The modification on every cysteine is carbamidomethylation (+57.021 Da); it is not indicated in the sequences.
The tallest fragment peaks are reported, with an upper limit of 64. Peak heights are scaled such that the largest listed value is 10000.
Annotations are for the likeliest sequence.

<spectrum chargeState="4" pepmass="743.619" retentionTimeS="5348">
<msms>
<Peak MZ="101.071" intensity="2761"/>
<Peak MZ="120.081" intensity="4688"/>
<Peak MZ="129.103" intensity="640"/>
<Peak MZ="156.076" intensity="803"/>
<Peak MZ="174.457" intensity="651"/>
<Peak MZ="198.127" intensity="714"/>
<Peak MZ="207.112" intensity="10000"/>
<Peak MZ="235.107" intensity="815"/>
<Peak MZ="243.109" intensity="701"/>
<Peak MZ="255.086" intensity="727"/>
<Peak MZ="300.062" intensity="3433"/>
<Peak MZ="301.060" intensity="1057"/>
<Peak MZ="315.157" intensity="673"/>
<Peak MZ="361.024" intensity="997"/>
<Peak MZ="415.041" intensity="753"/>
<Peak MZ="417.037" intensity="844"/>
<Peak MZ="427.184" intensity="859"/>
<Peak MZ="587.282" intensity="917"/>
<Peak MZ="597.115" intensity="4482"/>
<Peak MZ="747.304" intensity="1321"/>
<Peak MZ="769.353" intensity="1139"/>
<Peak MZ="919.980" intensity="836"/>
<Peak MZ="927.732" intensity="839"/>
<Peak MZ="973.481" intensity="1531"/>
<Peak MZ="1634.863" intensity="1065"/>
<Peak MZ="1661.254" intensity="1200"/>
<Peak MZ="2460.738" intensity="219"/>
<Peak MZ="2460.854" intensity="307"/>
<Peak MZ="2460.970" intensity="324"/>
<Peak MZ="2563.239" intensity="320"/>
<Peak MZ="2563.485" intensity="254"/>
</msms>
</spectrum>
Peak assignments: 101.071 is immonium Q, 120.081 is immonium F, 156.076 is y1+, 207.112 is y4++, 235.107 is b2+, 243.109 is y2+, 587.282 is y6+, 747.304 is y7+, 973.481 is y9+
Top candidate: SFQSDILFVHFSEHNPILLCSSGLSH
Est. probability: 90%
Modifications: only the fixed ones; Calculated monoisotopic mass: 2970.4334 Da; Matched intensity: 51%; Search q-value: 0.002; Organism: Drosophila melanogaster; Precursor neutral mass: 2970.447 Da; Cleavage: one end was not made by the enzyme; Order not fixed by the main ion series: S1-F2, Q3-I17, G23-L24

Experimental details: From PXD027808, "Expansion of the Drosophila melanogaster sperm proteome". Source organism: Drosophila melanogaster. Proteomic analysis of sperm isolated from seminal vesicles of Drosophila melanogaster males to expand the sperm proteome. Sperm came from 7-day-old virgin and mated males, about 300 males pooled per replicate, with two biological replicates per condition planned. Conditions of this sample: strain: w1118; material: sperm from seminal vesicles; time: 7 days old; medium: cornmeal medium. The proteins were cleaved with trypsin. The instrument in this experiment was Q Exactive.